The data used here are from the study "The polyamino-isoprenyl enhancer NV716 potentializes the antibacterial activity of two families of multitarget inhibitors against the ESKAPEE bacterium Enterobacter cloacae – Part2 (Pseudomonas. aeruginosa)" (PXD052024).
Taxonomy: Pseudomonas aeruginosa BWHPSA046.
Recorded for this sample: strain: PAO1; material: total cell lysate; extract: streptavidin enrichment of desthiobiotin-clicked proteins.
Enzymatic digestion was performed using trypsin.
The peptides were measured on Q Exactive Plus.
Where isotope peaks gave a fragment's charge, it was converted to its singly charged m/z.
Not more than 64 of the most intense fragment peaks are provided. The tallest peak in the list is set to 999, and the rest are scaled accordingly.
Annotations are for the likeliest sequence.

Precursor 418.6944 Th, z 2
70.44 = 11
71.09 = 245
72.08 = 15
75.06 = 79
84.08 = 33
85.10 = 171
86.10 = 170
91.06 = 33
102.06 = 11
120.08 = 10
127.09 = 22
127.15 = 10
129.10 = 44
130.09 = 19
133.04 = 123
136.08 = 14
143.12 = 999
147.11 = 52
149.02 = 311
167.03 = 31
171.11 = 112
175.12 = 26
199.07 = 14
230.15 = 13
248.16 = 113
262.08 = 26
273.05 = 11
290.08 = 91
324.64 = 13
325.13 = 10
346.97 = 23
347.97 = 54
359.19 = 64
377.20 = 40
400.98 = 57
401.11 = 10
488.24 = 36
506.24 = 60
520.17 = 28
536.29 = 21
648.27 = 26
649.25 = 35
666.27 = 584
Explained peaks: 147.11 [y(1) +K], 248.16 [y(2) +T], 377.20 [y(3) +E], 506.24 [y(4) +E], 666.27 [y(5) +C[Carbamidomethyl]], 171.11 [b(2) +GI], 129.10 [y(1)-H2O], 130.09 [y(1)-NH3], 230.15 [y(2)-H2O], 359.19 [y(3)-H2O], 488.24 [y(4)-H2O], 648.27 [y(5)-H2O], 649.25 [y(5)-NH3], 324.64 [y(5)-H2O²⁺], 325.13 [y(5)-NH3²⁺], 143.12 [a(2)], 262.08 [int. C[Carbamidomethyl]E-CO], 290.08 [int. C[Carbamidomethyl]E], 520.17 [int. C[Carbamidomethyl]EET], 84.08 [imm(K-NH3)], 86.10 [imm(L/I)], 102.06 [imm(E)], 133.04 [imm(C(cam))]
Suggested sequence: GIC[Carbamidomethyl]EETK (prob. 99%)
Modified residues: carbamidomethylation on C3
Calculated monoisotopic mass: 835.3746 Da
Precursor error: -0.4 ppm
Cleavages seen: 5 of 6
Residues whose order the peaks leave open: G1-I2